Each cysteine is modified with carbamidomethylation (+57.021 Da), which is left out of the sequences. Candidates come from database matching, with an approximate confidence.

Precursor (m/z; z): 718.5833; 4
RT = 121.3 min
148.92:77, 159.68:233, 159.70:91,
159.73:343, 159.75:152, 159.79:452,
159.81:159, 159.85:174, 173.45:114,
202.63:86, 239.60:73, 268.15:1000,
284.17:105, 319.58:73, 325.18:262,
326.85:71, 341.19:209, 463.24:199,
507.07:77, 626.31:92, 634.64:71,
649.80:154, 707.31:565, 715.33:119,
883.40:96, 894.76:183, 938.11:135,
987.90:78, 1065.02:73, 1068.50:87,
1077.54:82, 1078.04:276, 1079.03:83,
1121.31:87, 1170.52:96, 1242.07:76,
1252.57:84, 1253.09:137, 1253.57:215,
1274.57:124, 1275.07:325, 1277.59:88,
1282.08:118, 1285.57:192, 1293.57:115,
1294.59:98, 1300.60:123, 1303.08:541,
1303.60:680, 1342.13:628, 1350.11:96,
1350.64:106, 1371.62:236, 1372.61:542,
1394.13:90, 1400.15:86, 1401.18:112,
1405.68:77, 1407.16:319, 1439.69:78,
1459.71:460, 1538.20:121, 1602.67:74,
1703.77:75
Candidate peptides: {"[Acetyl]-MLSFQYPDVYRDETSVQEYHGHK": 0.90}
Modifications: acetylation on the N-terminus
Chemical formula: C128H183N33O41S
Mass error: +2.5 ppm
Explained intensity: 44%
Backbone bonds with an ion: 9 of 22
Protein match: Prolyl endopeptidase (Prep, Q9QUR6)
Precursor neutral mass: 2870.304 Da
Identified fragments: 268.15 = z2 | 284.17 = y2 | 325.18 = z3 | 341.19 = y3 | 463.24 = z4+H | 626.31 = z5+H | 649.80 = z11++ | 707.31 = z12++ | 883.40 = z7+H | 894.76 = z22+++ | 1068.50 = z9 | 1274.57 = c20++ | 1275.07 = c20++ iso1 | 1303.08 = c21++ | 1303.60 = c10 | 1371.62 = c22++ | 1459.71 = c11 | 1703.77 = c13

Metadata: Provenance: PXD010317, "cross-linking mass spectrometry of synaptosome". Biological source: Mus musculus. Experimental condition: run type: fraction series; strain: C57BL/6; material: cerebellum; extract: synaptosome fraction; treatment: DSSO cross-linking; fraction: SCX fraction 18. The protease used was trypsin. Spectra were recorded on LTQ Orbitrap Elite using ETD fragmentation.